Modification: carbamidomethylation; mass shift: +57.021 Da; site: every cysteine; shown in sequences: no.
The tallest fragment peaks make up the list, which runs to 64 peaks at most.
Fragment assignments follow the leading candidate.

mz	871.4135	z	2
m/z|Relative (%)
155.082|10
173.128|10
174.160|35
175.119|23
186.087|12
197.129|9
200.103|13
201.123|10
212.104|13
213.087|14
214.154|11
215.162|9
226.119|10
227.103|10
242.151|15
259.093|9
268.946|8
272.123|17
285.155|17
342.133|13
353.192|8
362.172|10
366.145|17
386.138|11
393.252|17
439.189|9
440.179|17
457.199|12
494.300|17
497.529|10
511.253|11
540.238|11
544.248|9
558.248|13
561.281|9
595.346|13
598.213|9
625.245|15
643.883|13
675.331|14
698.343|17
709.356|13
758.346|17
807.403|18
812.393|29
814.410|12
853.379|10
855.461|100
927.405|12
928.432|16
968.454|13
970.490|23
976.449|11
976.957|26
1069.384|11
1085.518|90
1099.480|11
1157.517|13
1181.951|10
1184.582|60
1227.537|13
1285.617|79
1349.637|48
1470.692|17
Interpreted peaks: 393.252 -> y3; 494.300 -> y4; 595.346 -> y5; 855.461 -> y7; 970.490 -> y8; 1085.518 -> y9; 1184.582 -> y10; 1285.617 -> y11; 1470.692 -> y13; 272.123 -> b3; 457.199 -> b5; 558.248 -> b6; 698.343 -> y12-H2O^2; 439.189 -> b5-H2O; 440.179 -> b5-NH3; 540.238 -> b6-H2O; 173.128 -> internal TV-CO; 186.087 -> internal GQ; 201.123 -> internal TV; 213.087 -> internal DP; 285.155 -> internal VGQ; 362.172 -> internal PYT; 709.356 -> internal PYTTFV
Likeliest peptide: GDVGQTVDDPYTTFVK
P(correct): 0.99
Modifications: none
Molecular formula: C77H116N18O28
Error: -4.7 ppm
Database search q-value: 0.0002
Specificity: one end was not made by the enzyme

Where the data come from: Sample species: Cricetulus griseus. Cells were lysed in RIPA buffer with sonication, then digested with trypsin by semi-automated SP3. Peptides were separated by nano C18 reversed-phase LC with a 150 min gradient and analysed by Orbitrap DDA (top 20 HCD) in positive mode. Cleavage enzyme: trypsin. Data were collected with HCD fragmentation on Orbitrap Eclipse.